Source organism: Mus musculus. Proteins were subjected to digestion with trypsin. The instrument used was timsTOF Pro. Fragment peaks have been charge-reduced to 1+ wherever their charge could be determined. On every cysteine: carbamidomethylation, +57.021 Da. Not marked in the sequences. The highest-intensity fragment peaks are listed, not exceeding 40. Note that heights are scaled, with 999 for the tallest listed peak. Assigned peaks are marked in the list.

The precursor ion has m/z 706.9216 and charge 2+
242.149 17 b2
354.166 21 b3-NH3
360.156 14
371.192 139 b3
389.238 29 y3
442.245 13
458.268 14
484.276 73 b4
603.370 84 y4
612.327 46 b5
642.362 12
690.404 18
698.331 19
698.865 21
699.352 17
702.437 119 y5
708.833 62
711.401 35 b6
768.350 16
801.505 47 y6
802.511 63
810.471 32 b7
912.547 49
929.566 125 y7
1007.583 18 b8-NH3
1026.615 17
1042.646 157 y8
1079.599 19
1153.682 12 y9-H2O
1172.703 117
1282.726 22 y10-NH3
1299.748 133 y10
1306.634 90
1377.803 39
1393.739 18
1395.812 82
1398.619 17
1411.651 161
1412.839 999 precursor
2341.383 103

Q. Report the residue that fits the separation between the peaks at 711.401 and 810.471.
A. Gap: 99.070 | Match: valine (V) | Residue mass: 99.068

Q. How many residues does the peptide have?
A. 11 residues in total.

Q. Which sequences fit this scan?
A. IQEIQVVK[hydroxyisobutyryl]LEK, probability 90%

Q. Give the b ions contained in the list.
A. b2, b3, b4, b5, b6 and b7.

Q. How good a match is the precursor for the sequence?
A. The deviation from the calculated m/z of 706.9216 is 0.0 ppm.

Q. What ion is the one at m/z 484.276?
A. It is b4 at m/z 484.276: the first 4 residues (IQEI), charge 1+.